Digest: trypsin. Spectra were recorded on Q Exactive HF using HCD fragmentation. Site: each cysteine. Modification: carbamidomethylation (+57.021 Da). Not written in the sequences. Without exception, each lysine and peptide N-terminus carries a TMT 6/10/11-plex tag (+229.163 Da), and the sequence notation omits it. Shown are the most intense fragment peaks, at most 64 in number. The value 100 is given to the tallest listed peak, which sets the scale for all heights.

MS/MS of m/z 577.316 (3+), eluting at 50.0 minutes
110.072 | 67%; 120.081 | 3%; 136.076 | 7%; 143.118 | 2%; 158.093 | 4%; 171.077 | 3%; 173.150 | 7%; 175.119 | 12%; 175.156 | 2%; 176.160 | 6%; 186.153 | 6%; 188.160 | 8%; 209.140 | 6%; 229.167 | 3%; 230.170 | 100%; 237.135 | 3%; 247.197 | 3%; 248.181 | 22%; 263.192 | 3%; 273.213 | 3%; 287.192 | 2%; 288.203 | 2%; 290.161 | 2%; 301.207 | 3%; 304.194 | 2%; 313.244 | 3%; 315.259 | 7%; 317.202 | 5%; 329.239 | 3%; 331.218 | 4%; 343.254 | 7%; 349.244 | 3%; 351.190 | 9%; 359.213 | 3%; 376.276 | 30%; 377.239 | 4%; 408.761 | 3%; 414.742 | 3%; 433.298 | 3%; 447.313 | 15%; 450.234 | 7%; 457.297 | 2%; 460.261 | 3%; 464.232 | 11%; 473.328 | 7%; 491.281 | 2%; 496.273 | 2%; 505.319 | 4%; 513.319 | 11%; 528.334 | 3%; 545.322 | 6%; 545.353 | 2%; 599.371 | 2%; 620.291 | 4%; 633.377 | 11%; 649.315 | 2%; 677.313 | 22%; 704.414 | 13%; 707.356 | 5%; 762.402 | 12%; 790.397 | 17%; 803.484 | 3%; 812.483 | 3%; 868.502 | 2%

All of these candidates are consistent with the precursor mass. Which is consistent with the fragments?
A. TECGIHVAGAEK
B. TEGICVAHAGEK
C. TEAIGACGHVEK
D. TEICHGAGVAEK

It is A, TECGIHVAGAEK.

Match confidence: high, 99%
Explained peaks:
| m/z | ion |
|---|---|
| 110.07 | H immonium |
| 230.17 | whole tag |
| 331.22 | b1 |
| 376.28 | y1 |
| 460.26 | b2 |
| 464.23 | b6++ |
| 505.32 | y2 |
| 620.29 | b3 |
| 633.38 | y4 |
| 649.32 | a4 |
| 677.31 | b4 |
| 704.41 | y5 |
| 762.40 | a5 |
| 790.40 | b5 |
| 803.48 | y6 |